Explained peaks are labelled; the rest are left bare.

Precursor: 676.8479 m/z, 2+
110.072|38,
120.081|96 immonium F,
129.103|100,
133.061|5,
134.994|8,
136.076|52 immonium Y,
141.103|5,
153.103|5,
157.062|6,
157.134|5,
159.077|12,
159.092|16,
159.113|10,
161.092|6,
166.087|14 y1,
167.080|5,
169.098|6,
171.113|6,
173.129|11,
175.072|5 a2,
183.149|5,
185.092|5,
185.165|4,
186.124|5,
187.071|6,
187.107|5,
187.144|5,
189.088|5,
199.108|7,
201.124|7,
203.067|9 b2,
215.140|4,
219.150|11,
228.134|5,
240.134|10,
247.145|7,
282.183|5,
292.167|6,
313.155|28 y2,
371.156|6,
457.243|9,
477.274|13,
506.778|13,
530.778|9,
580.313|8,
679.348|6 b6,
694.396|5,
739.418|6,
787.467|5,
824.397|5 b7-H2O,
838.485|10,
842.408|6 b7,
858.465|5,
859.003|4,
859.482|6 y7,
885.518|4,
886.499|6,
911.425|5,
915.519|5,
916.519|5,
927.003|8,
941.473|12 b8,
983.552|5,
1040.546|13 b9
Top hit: SDYKGKYVVFF, 99%
Modified residues: none
Calculated monoisotopic mass: 1351.6812 Da
Precursor mass error: +0.0 ppm
Cleavages seen: 7 of 10
Precursor neutral mass: 1351.681 Da

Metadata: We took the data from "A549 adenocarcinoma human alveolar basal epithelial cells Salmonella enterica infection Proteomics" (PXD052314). Species listed for the study: Escherichia coli and Homo sapiens. A549 cells infected with Salmonella enterica; MAPP proteasome-peptide isolation, proteasome pull-down and whole-cell extract; trypsin digestion for shotgun; label-free LC-MS/MS on Orbitrap Exploris 480. No protease was used to prepare these peptides. The instrument was Orbitrap Exploris 480, and the fragmentation method was HCD.